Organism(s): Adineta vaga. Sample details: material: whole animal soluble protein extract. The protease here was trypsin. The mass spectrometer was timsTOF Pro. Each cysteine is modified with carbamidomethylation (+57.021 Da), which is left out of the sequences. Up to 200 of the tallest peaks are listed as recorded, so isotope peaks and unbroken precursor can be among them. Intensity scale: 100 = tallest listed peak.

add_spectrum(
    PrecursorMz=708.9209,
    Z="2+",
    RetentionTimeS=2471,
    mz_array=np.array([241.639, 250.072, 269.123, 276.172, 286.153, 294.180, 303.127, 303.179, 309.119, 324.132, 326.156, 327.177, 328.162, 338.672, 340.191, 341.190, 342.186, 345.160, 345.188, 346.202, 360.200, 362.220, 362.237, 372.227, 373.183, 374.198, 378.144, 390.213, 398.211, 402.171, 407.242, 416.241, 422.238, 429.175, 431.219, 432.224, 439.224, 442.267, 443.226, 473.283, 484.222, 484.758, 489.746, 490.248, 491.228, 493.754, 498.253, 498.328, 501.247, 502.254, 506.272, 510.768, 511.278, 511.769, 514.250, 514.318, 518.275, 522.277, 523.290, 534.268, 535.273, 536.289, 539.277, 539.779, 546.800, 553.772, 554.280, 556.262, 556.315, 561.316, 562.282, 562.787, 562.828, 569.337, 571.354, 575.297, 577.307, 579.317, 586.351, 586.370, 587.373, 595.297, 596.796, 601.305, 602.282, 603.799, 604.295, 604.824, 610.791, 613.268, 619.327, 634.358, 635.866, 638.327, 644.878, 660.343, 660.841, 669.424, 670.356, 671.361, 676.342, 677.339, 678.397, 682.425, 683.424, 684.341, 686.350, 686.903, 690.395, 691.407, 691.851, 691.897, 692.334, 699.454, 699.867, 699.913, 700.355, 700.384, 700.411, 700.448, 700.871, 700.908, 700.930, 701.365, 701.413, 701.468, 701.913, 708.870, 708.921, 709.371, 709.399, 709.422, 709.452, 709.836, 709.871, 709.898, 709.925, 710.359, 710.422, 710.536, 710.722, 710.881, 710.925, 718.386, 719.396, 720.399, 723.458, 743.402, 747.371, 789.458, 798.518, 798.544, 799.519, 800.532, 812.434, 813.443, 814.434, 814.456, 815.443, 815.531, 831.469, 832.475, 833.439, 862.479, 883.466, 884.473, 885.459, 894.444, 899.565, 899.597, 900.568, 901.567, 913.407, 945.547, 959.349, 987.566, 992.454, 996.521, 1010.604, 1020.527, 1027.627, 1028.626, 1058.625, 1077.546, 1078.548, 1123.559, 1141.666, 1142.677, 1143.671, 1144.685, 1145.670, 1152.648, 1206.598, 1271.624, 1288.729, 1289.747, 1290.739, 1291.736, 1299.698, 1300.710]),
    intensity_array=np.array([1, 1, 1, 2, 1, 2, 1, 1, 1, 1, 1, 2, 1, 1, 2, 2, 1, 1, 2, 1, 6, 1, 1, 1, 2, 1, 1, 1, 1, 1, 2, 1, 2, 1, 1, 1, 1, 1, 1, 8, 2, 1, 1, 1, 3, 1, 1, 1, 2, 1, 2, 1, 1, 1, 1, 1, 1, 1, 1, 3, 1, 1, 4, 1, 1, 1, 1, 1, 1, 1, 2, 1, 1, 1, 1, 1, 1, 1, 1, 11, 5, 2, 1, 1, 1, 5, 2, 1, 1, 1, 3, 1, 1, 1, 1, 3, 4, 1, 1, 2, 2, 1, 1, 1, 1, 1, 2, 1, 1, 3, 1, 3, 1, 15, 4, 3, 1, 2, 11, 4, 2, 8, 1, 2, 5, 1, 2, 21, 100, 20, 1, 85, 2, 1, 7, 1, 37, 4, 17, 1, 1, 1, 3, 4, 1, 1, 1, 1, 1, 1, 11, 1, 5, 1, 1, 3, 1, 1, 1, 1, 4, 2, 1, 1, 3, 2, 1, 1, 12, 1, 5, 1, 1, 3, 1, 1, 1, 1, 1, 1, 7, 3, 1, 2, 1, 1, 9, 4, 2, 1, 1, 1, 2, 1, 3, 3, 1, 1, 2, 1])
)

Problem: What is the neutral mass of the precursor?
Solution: Multiplying (m/z − 1.00728) by 2 gives a neutral mass of 1415.827 Da.

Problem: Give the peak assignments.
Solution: precursor 2+ (708.921), precursor 2+ iso1 (709.422), y6 (699.454), y8 (899.565), y7 (798.518), precursor-NH3 2+ (700.411), y5 (586.370), y10 (1141.666), y4 (473.283), precursor-NH3 2+ iso1 (700.908), y9 (1027.627), y3 (360.200), y5 iso1 (587.373), precursor-NH3 2+ iso2 (701.413), y8 iso1 (900.568), y7 iso1 (799.519), b6 (718.386), y10 iso1 (1142.677), b7 (831.469), y11 (1288.729), y9 iso1 (1028.626), b5 (619.327), int FNQT (491.228), precursor-H2O 2+ (699.913), precursor-NH3 2+ iso3 (701.913), b3-NH3 (373.183), y10 iso2 (1143.671), b6-H2O (700.384), b4-NH3 (501.247), b7-H2O 2+ (407.242), b2 (276.172), b7 iso1 (832.475), a3 (362.220), b4-NH3 iso1 (502.254), b5-H2O (601.305), y2 (303.179), int NQTV (443.226), y9-NH3 (1010.604), int QTVI (442.267), b6 iso1 (719.396), y8 iso2 (901.567), y5-NH3 (569.337), b3 (390.213), y10 iso3 (1144.685), b7 2+ (416.241), y2-NH3 (286.153), b4 (518.275), a6 (690.395), y6-NH3 (682.425), y11-H2O 2+ (635.866), y10-NH3 2+ (562.828), b5-NH3 (602.282), y9 2+ (514.318), b7-NH3 (814.434), b6 iso2 (720.399), y6-NH3 iso1 (683.424), y11 2+ (644.878)

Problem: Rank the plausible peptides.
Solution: KFNQTVILLGQR
Assignment confidence: very strong, 99%